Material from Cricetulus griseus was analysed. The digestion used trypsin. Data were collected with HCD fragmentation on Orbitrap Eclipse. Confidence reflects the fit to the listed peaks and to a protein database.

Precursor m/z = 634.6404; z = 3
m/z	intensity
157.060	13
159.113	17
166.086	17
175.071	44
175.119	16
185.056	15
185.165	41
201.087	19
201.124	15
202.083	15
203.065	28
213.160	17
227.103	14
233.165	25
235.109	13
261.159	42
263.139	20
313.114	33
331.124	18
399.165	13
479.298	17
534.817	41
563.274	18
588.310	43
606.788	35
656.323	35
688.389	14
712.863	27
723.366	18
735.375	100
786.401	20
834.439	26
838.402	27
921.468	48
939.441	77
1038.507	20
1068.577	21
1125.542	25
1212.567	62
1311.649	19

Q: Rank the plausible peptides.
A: DSQFLVSSVTDEDFGKK
Probability: 0.99
Could also be: none close

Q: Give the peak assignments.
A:
479.298: y4
723.366: y6
838.402: y7
939.441: y8
1038.507: y9
1125.542: y10
563.274: y10 2+
1212.567: y11
606.788: y11 2+
1311.649: y12
656.323: y12 2+
712.863: y13 2+
786.401: y14 2+
203.065: b2
331.124: b3
185.056: b2-H2O
313.114: b3-H2O
175.071: a2
185.165: internal-LV-CO
201.124: internal-VT
213.160: internal-LV
233.165: internal-FL-CO
261.159: internal-FL

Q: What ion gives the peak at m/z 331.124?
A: For m/z 331.124, the assignment is b3: the first 3 residues (DSQ), charge 1+.